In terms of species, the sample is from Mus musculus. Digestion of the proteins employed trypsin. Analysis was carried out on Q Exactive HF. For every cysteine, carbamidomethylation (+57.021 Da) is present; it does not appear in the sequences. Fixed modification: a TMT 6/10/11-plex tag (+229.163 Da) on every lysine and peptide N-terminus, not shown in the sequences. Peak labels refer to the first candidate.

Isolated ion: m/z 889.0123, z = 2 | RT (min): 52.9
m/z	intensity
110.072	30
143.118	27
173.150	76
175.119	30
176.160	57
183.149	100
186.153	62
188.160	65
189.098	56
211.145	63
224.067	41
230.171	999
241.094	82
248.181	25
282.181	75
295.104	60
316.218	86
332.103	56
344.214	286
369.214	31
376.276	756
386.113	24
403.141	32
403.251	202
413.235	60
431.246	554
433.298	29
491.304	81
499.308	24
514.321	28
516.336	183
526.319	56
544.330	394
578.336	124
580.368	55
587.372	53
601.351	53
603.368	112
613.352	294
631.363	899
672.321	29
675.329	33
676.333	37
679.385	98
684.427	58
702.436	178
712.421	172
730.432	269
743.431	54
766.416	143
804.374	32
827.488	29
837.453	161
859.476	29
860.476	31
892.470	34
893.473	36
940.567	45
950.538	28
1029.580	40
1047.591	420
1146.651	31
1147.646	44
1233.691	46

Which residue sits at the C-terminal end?
Lysine (K).

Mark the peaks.
183.149 internal-PI-28 | 211.145 internal-PI | 230.171 cleaved tag | 282.181 internal-PIA | 316.218 a(1) | 344.214 b(1) | 369.214 internal-PIAS | 376.276 y(1) | 403.251 a(2) | 413.235 b(2)-18 | 431.246 b(2) | 491.304 y(2) | 516.336 a(3) | 526.319 b(3)-18 | 544.330 b(3) | 578.336 y(3) | 603.368 a(4) | 613.352 b(4)-18 | 631.363 b(4) | 679.385 y(4) | 702.436 a(5) | 712.421 b(5)-18 | 730.432 b(5) | 766.416 y(5) | 827.488 b(6) | 837.453 y(6) | 940.567 b(7) | 950.538 y(7) | 1029.580 y(8)-18 | 1047.591 y(8) | 1146.651 y(9) | 1147.646 y(9) isotope | 1233.691 y(10)

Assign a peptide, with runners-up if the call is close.
NSISVPIASTSDK (prob. 99%)

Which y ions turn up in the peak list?
y1, y2, y3, y4, y5, y6, y7, y8, y9 and y10.